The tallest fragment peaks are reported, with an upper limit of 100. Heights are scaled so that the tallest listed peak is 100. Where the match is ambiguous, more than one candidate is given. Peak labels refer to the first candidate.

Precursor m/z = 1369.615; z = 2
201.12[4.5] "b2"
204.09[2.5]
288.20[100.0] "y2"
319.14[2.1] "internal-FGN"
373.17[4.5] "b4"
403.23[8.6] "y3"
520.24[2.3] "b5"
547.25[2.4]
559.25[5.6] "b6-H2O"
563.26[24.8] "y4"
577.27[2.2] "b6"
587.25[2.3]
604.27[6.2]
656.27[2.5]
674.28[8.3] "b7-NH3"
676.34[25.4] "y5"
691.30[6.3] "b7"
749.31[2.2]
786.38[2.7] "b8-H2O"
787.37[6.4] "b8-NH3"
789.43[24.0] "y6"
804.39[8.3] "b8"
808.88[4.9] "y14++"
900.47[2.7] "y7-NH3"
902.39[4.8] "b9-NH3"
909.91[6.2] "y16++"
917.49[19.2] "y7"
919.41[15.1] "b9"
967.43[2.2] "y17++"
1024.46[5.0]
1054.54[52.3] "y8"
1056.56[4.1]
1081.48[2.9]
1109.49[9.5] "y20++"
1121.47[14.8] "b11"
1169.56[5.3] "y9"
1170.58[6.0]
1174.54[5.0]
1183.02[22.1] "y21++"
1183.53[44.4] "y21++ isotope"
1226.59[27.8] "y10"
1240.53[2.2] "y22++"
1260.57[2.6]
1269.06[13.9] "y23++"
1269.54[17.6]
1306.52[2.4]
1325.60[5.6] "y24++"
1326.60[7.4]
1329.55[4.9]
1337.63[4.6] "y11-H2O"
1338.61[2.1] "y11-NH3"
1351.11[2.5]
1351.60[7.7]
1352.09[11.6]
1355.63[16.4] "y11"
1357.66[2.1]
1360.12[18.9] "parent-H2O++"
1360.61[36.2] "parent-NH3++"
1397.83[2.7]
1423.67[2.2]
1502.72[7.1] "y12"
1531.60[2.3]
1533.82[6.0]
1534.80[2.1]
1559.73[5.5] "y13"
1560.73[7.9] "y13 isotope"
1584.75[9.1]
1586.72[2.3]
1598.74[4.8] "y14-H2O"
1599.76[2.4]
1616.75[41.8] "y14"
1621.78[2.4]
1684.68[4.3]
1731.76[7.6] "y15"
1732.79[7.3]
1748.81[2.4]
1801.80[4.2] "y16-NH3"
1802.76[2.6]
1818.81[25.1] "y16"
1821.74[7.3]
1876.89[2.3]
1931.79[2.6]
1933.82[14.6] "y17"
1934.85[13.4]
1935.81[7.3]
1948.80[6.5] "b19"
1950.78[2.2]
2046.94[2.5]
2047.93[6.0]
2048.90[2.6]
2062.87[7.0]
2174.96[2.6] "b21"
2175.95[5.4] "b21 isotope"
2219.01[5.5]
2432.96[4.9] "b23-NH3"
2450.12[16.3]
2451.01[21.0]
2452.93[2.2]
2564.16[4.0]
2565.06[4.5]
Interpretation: SIGDFGNLDSDGGFEGDHQLLC(cam)DIR picked at isotope +1
Confidence in the match: very likely, 90%
Formula: C115H173N33O43S
Theoretical neutral mass: 2736.2086 Da
Backbone bonds with an ion: 23 of 24
Protein match: Nucleoporin Nup43 (NUP43, Q8NFH3)
Order not fixed by the main ion series: I24-R25

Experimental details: In terms of species, the sample is from Homo sapiens. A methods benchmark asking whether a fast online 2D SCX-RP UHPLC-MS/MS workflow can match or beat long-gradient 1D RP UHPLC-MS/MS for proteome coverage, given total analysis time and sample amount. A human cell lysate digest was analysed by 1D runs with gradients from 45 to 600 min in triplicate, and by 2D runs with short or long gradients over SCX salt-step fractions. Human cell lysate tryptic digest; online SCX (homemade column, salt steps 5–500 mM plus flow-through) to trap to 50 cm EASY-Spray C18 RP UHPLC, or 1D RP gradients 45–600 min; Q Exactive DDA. The sample: material: cell lysate tryptic digest; method: 1D RP UHPLC-MS/MS, 240 min gradient. For these spectra the fragmentation method was HCD.